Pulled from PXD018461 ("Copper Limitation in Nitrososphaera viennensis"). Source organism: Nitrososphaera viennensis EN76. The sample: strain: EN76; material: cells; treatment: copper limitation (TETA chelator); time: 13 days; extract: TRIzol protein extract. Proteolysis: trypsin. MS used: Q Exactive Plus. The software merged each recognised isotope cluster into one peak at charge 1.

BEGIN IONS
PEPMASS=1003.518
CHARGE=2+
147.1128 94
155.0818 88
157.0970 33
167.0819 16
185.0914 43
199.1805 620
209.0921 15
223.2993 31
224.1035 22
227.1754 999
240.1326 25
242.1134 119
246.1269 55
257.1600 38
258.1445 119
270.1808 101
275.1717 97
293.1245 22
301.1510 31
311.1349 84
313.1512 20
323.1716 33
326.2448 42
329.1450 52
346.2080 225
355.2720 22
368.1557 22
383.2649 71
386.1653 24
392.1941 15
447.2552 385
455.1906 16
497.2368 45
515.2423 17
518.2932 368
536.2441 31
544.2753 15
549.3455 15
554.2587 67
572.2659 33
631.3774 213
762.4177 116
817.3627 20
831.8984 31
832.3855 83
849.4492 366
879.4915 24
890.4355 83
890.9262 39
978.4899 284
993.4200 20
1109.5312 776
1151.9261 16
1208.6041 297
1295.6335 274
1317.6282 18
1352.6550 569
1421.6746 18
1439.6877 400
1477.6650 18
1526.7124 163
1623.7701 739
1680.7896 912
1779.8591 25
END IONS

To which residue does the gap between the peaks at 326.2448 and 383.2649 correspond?
Spacing 57.0201 -> glycine (G), residue mass 57.0215.

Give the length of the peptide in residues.
It contains 20 residues.

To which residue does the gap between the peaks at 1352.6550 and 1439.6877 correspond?
Gap 87.0327: serine (S), residue mass 87.0320.

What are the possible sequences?
LLVGPSSGSVMESMLATAQK
Match confidence: 99%
Other candidates: -

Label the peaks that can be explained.
147.1128 y1, 275.1717 y2, 346.2080 y3, 447.2552 y4, 518.2932 y5, 631.3774 y6, 762.4177 y7, 849.4492 y8, 978.4899 y9, 1109.5312 y10, 1208.6041 y11, 1295.6335 y12, 1352.6550 y13, 1439.6877 y14, 1526.7124 y15, 1623.7701 y16, 1680.7896 y17, 1779.8591 y18, 890.4355 y18 2+, 227.1754 b2, 326.2448 b3, 383.2649 b4, 257.1600 y2-H2O, 258.1445 y2-NH3, 1421.6746 y14-H2O, 831.8984 y17-H2O 2+, 832.3855 y17-NH3 2+, 879.4915 b10-H2O, 199.1805 a2, 355.2720 a4, 155.0818 internal-GP, 157.0970 internal-VG, 167.0819 internal-PS-H2O, 185.0914 internal-PS, 224.1035 internal-GPS-H2O, 242.1134 internal-GPS, 270.1808 internal-LVG, 301.1510 internal-TAQ, 329.1450 internal-GPSS, 515.2423 internal-PSSGSV

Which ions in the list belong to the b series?
b2, b3 and b4.